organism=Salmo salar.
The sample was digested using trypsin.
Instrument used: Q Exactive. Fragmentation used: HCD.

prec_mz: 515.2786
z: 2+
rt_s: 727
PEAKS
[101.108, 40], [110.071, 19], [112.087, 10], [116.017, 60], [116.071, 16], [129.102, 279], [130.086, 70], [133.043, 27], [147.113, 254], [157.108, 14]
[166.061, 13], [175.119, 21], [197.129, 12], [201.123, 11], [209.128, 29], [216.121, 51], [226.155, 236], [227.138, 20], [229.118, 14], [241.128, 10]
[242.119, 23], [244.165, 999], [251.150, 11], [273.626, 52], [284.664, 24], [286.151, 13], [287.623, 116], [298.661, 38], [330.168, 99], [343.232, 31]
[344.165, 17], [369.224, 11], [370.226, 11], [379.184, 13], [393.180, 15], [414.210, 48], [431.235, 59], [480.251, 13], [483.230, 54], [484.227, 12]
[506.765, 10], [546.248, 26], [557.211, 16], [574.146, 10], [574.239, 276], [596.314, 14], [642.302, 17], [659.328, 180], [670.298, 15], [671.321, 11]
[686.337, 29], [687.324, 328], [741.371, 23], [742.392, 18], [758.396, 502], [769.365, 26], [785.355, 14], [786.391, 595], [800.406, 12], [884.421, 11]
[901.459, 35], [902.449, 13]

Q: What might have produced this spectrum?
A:
1. REQC[+57.0215]IVPK (99%)

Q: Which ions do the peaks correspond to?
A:
m/z 101.108: imm(K)
m/z 112.087: imm(R-NH3)
m/z 129.102: y1-H2O
m/z 130.086: y1-NH3
m/z 133.043: imm(C(cam))
m/z 147.113: y1
m/z 197.129: internal VP
m/z 226.155: y2-H2O
m/z 227.138: y2-NH3
m/z 244.165: y2
m/z 286.151: b2
m/z 287.623: b4^2+
m/z 343.232: y3
m/z 344.165: b5^2+
m/z 414.210: b3
m/z 506.765: precursor-NH3^2+
m/z 546.248: a4
m/z 557.211: b4-NH3
m/z 574.239: b4
m/z 659.328: a5
m/z 670.298: b5-NH3
m/z 687.324: b5
m/z 758.396: a6
m/z 769.365: b6-NH3
m/z 786.391: b6

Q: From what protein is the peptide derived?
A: Prothrombin (LOC106561958, A0A1S3KUC3), residues 183 to 190 (shared; other genes: 1).

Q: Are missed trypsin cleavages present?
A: 1 in total, after R1.

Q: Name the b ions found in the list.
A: b2, b3, b4, b5 and b6.

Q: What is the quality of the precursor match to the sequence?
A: Compared with the calculated m/z (515.2791), the error amounts to -1.0 ppm.